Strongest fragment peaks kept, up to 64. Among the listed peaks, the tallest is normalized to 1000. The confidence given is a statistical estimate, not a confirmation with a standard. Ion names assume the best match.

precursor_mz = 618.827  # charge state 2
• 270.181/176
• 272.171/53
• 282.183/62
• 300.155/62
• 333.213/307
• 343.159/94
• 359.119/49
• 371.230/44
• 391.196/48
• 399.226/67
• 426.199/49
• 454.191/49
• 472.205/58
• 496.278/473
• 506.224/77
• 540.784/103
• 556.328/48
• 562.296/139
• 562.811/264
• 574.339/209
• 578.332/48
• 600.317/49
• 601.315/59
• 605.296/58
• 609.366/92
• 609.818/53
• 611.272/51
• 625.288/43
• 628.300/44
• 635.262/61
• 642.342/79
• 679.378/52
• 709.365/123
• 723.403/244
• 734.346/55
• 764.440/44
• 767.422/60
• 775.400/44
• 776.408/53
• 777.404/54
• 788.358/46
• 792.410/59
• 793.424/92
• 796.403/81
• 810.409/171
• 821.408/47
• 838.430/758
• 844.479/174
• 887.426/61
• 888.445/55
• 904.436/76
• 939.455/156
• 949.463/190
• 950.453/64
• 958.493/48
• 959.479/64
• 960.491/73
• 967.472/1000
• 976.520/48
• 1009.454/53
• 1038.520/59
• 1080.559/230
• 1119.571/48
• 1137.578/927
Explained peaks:
270.181 → b3
300.155 → GLE internal
333.213 → y3
343.159 → DNI internal
359.119 → EDN internal
371.230 → a4
391.196 → NIY internal
399.226 → b4
472.205 → LEDN internal
496.278 → y4
506.224 → DNIY internal
540.784 → y9 2+
609.366 → y5
609.818 → parent-H2O 2+
611.272 → b6-NH3
628.300 → b6
723.403 → y6
821.408 → y7-NH3
838.430 → y7
904.436 → b8
949.463 → y8-H2O
950.453 → y8-NH3
967.472 → y8
1080.559 → y9
1119.571 → y10-H2O
1137.578 → y10
Candidate: VGLEDNIYVSK
Match confidence: very strong
Modified residues: none
Calculated monoisotopic mass: 1235.6398 Da
Matched intensity: 64%
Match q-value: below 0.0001
Neutral mass: 1235.639 Da

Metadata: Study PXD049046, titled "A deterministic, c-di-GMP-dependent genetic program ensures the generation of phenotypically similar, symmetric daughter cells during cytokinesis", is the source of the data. Sample origin: Myxococcus xanthus. Experimental condition: material: cells; treatment: biotin 100 µM and cephalexin 35 µg/ml; time: 4 h; medium: 1% CTT liquid medium; extract: streptavidin enrichment of biotinylated proteins, on-bead tryptic digest. Cleaved with trypsin. MS instrument: Orbitrap Exploris 480 | fragmentation: HCD.